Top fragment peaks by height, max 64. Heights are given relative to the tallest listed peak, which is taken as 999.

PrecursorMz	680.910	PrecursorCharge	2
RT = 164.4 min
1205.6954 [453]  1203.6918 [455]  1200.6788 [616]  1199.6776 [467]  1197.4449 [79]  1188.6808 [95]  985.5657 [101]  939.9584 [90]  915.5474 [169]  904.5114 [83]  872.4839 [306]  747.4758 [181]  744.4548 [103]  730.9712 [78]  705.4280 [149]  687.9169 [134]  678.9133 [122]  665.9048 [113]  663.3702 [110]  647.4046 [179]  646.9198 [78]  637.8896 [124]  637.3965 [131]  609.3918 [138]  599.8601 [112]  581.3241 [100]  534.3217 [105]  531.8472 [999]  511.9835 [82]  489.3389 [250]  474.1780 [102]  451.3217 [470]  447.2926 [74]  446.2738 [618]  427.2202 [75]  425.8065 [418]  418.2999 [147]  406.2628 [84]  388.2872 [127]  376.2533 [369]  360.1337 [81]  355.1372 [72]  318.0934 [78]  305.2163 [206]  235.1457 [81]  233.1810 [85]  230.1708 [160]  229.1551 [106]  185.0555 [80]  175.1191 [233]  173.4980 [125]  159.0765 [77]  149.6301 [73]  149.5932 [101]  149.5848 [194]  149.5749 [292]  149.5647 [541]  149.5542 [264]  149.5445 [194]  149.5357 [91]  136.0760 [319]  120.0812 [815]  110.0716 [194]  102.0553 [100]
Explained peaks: y1 (175.1191); y4 (446.2738); y8 (872.4839); y9 (985.5657); b1 (376.2533); b2 (489.3389); b6 (915.5474); whole tag (305.2163)
Potential peptides:
  [+304.2071]-ALPTLDSLAR (fairly high)
Molecular formula: C54[13C]7H106N14[15N]2O18
Calculated monoisotopic mass: 1359.8047 Da
Explained intensity: 17%
Bonds covered: 4 of 9
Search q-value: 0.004
Protein's organism: Mus musculus
Precursor neutral mass: 1359.805 Da

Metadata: Sample from Mus musculus. Protein cleavage by trypsin. Which instrument and fragmentation? Orbitrap Fusion and HCD.